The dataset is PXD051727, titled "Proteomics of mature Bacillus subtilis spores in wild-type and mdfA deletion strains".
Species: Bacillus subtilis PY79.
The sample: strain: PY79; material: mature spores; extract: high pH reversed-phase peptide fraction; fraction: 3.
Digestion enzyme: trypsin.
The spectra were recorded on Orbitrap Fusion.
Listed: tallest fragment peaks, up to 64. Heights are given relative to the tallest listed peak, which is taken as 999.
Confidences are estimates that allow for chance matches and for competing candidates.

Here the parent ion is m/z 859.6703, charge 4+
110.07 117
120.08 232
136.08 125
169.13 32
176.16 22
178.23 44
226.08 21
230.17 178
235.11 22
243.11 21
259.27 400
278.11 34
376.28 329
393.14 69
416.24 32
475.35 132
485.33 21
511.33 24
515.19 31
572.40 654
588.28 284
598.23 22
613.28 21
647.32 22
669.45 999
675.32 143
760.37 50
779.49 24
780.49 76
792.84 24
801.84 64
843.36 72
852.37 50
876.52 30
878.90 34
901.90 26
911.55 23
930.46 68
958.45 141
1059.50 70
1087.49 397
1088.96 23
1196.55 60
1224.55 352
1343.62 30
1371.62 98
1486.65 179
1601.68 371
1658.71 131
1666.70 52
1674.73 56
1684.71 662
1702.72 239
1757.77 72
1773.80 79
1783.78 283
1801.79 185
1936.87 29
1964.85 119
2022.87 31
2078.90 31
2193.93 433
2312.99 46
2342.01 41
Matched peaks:
| m/z | ion |
|---|---|
| 110.07 | H immonium |
| 120.08 | F immonium |
| 136.08 | Y immonium |
| 230.17 | intact tag |
| 243.11 | internal-NQ |
| 278.11 | internal-YGG |
| 376.28 | y1 |
| 393.14 | internal-YGGD |
| 416.24 | b2 |
| 475.35 | y2 |
| 515.19 | internal-HFDD |
| 572.40 | y3 |
| 588.28 | b4 |
| 647.32 | a5 |
| 669.45 | y4 |
| 675.32 | b5 |
| 780.49 | y5-NH3 |
| 911.55 | y6 |
| 930.46 | a7 |
| 958.45 | b7 |
| 1059.50 | a8 |
| 1087.49 | b8 |
| 1196.55 | a9 |
| 1224.55 | b9 |
| 1343.62 | a10 |
| 1371.62 | b10 |
| 1486.65 | b11 |
| 1601.68 | b12 |
| 1674.73 | a13 |
| 1684.71 | b13-H2O |
| 1702.72 | b13 |
| 1773.80 | a14 |
| 1783.78 | b14-H2O |
| 1801.79 | b14 |
| 1936.87 | a15 |
| 1964.85 | b15 |
| 2078.90 | b17 |
| 2193.93 | b18 |
Peptide call: [TMT6plex]-GEGDSPWEHFDDTVYGGDFLANQPPVK[TMT6plex] - 99%
Elemental formula: C150[13C]8H225N35[15N]2O49
Theoretical neutral mass: 3434.6461 Da
Matched intensity: 84%
Cleavages seen: 19 of 26
Source protein: Succinate dehydrogenase flavoprotein subunit (sdhA, P08065)
Protein positions: 57-83
Neutral mass: 3434.652 Da
Stretches of unproven order: G1-E2, G3-D4, P6-W7, F19-A21, N22-Q23